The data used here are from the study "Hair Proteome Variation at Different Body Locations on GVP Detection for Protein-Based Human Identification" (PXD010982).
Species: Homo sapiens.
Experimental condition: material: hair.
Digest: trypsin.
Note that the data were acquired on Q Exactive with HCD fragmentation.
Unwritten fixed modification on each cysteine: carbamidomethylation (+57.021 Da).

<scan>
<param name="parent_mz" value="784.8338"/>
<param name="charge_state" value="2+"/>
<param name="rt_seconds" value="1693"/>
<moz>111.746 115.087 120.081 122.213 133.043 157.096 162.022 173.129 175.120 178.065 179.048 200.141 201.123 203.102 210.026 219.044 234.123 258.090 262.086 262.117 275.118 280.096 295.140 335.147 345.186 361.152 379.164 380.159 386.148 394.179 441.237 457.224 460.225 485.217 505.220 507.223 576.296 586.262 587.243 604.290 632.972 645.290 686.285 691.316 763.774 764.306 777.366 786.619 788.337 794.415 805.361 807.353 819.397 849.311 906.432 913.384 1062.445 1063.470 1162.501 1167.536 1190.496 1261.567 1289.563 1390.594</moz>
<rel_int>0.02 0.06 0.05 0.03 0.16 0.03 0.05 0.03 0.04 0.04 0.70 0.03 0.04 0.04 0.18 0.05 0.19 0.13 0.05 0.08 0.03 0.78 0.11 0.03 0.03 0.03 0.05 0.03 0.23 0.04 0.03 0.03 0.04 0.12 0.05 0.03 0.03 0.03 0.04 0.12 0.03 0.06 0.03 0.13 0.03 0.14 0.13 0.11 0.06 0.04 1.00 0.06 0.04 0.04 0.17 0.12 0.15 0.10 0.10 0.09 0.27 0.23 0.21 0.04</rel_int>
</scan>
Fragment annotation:
  179.048 y1
  280.096 y2
  379.164 y3
  507.223 y4
  764.306 y6
  345.186 b3
  505.220 b4
  604.290 b5
  691.316 b6
  805.361 b7
  1062.445 b9
  1190.496 b10
  1289.563 b11
  645.290 b11^2
  262.086 y2-H2O
  361.152 y3-H2O
  788.337 b7-NH3
  394.179 b7-H2O^2
  587.243 b10-NH3^2
  576.296 a5
  777.366 a7
  1162.501 a10
  173.129 VT-CO internal
  201.123 VT internal
  258.090 PC internal
  386.148 PCQ internal
  485.217 PCQV internal
  586.262 PCQVT internal
  133.043 immonium C(cam)
Peptide candidates:
  RTSCVSNPCQVTC [firm, 99%]
Elemental formula: C59H101N21O23S3 | Calculated mass: 1567.6541 Da | Matched intensity: 68% | Source protein: Keratin-associated protein 11-1 (KRTAP11-1, Q8IUC1) | Peptide ends: one end was not made by the enzyme